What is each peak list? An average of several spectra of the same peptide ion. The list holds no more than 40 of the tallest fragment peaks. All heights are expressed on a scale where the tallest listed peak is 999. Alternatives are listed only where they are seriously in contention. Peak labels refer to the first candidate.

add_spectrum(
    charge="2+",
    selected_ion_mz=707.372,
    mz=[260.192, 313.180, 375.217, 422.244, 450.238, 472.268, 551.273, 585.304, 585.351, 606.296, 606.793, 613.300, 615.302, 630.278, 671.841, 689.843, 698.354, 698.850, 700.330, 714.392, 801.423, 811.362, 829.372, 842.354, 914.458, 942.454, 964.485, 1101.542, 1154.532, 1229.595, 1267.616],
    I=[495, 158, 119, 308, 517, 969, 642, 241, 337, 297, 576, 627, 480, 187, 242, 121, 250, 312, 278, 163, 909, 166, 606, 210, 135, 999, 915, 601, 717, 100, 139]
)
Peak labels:
- y2, 260.192
- b3, 313.180
- y3, 375.217
- a4, 422.244
- b4, 450.238
- y4, 472.268
- y9^2, 551.273
- a5, 585.304
- y5, 585.351
- y10-18^2, 606.296
- y10-17^2, 606.793
- b5, 613.300
- y10^2, 615.302
- y11^2, 671.841
- parent-18^2, 698.354
- parent-17^2, 698.850
- b6, 700.330
- y6, 714.392
- y7, 801.423
- b7-18, 811.362
- b7, 829.372
- a8, 914.458
- b8, 942.454
- y8, 964.485
- y9, 1101.542
- b10, 1154.532
- y10, 1229.595
- b11, 1267.616
Interpretation: ALQHYSELPDIK
Chance of being right: 99%
Could also be: none
Chemical formula: C64H100N16O20 | Monoisotopic mass: 1412.7300 Da | Intensity explained: 96%

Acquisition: Biological source: Zea mays. Method used for fragmentation: CID.